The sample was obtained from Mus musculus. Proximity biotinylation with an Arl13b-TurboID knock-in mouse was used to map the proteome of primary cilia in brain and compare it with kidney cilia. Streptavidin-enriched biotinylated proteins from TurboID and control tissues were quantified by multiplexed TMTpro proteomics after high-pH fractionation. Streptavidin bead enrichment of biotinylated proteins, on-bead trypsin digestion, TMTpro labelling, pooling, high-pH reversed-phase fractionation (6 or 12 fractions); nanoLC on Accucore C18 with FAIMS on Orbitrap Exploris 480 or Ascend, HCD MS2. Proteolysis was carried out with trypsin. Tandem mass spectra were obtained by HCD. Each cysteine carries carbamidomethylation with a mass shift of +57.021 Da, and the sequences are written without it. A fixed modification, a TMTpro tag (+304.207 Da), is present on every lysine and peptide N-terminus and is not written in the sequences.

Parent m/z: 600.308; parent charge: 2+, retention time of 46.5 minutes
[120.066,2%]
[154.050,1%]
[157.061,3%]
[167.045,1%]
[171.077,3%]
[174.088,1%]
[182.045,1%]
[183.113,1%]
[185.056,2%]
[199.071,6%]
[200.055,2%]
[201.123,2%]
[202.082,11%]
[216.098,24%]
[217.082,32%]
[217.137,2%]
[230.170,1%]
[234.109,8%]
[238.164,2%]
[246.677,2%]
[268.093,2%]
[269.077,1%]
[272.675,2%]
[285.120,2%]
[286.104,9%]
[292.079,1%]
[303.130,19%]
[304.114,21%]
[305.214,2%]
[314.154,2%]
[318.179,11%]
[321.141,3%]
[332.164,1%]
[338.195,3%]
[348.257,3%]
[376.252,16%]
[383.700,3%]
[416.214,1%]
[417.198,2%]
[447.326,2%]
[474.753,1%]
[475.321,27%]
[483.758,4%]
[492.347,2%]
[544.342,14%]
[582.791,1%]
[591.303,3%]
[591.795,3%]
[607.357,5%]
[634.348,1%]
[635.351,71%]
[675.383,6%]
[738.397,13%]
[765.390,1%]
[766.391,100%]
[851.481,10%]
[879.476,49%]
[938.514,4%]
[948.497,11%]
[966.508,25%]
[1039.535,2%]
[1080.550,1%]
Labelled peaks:
y1	120.066
y2	234.109
y3	321.141
b1	376.252
b2	475.321
b3	635.351
b4	766.391
b5	879.476
b6	966.508
b7	1080.550
y2-H2O	216.098
y2-NH3	217.082
y3-H2O	303.130
y3-NH3	304.114
y4-H2O	416.214
y4-NH3	417.198
b6-H2O	948.497
a1	348.257
a2	447.326
a3	607.357
a4	738.397
a5	851.481
a6	938.514
parent-H2O++	591.303
parent-NH3++	591.795
internal SN-CO	174.088
internal LS-H2O	183.113
internal LS	201.123
internal SN	202.082
internal CM	292.079
internal MLS-H2O	314.154
internal MLS	332.164
whole tag	305.214
Ranked matches:
* AVCMLSNT 0.99
Modifications: only the fixed ones
Intensity explained: 84%
Bond coverage: 7 of 7
Measured neutral mass: 1198.601 Da
Cleavage: one end was not made by the enzyme
Order taken from the database: none